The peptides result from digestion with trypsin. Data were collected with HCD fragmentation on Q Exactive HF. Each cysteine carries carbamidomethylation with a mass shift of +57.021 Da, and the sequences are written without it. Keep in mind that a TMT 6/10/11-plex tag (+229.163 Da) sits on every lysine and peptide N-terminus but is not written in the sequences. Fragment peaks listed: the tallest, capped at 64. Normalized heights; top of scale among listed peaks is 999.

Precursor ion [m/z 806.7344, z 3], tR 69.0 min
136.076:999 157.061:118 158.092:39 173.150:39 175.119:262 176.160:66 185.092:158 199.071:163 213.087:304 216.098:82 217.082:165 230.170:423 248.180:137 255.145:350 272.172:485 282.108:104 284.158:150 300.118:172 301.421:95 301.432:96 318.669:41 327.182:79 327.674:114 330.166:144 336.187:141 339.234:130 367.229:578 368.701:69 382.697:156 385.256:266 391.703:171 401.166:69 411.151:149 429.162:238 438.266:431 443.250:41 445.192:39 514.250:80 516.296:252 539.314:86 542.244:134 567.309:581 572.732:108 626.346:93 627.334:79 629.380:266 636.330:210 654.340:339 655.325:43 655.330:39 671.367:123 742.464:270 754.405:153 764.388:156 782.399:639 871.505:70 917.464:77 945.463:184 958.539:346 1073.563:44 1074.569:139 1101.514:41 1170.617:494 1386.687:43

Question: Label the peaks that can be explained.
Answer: 175.12 y1 +R | 272.17 y2 +P | 385.26 y3 +L | 516.30 y4 +M | 629.38 y5 +L | 742.46 y6 +L | 871.51 y7 +E | 958.54 y8 +S | 1073.56 y9 +D | 1170.62 y10 +P | 1386.69 y12 +SE | 367.23 b1 +H | 438.27 b2 +A | 567.31 b3 +E | 284.16 b3++ | 654.34 b4 +S | 327.67 b4++ | 782.40 b5 +Q | 391.70 b5++ | 945.46 b6 +Y | 158.09 y1-NH3 | 255.15 y2-NH3 | 636.33 b4-H2O | 318.67 b4-H2O++ | 764.39 b5-H2O | 382.70 b5-H2O++ | 1101.51 b8-H2O | 339.23 a1 | 539.31 a3 | 626.35 a4 | 754.41 a5 | 917.46 a6 | 185.09 int PD-CO | 199.07 int ES-H2O | 213.09 int PD | 216.10 int SQ | 217.08 int ES | 282.11 int PDS-H2O | 300.12 int PDS | 330.17 int SEL | 401.17 int SSEP | 429.16 int SEPD | 443.25 int SELL | 445.19 int DSEL | 542.24 int PDSEL | 655.33 int PDSELL | 136.08 imm(Y) | 230.17 intact tag

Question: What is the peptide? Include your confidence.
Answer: HAESQYSSEPDSELLMLPR (99%)

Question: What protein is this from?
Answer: Regulating synaptic membrane exocytosis protein 1 (Rims1, Q99NE5), residues 842 to 860.